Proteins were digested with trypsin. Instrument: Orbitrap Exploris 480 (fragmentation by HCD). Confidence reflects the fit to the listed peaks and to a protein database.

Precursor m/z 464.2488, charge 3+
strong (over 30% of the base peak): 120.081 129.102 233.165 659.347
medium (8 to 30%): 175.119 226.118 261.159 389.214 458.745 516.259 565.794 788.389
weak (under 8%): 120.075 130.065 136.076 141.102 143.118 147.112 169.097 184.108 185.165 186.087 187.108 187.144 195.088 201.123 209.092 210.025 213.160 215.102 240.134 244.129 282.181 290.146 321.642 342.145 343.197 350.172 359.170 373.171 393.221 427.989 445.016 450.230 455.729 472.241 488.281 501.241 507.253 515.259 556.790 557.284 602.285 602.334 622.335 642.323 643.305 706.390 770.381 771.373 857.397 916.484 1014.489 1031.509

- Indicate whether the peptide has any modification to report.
  Modifications to report: none.

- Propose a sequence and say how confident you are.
  FLVDKEGNVVDR
Match confidence: 0.99
Next best: -

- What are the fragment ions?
  m/z 120.081: immonium F
m/z 175.119: y1
m/z 185.165: int LV-CO
m/z 187.108: int VD-CO
m/z 213.160: int LV
m/z 215.102: int VD
m/z 233.165: a2
m/z 244.129: int DK
m/z 261.159: b2
m/z 290.146: y2
m/z 343.197: int VDK
m/z 373.171: int DKE
m/z 389.214: y3
m/z 450.230: y8-NH3^2+
m/z 458.745: y8^2+
m/z 472.241: int VDKE
m/z 488.281: y4
m/z 507.253: y9-H2O^2+
m/z 516.259: y9^2+
m/z 556.790: y10-H2O^2+
m/z 557.284: y10-NH3^2+
m/z 565.794: y10^2+
m/z 622.335: y11^2+
m/z 642.323: y6-NH3
m/z 659.347: y6
m/z 770.381: y7-H2O
m/z 788.389: y7
m/z 916.484: y8
m/z 1014.489: y9-NH3
m/z 1031.509: y9

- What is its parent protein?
  Probable phospholipid hydroperoxide glutathione peroxidase (O49069, Gossypium hirsutum), residues 138 to 149; number of other genes with the same peptide: 8.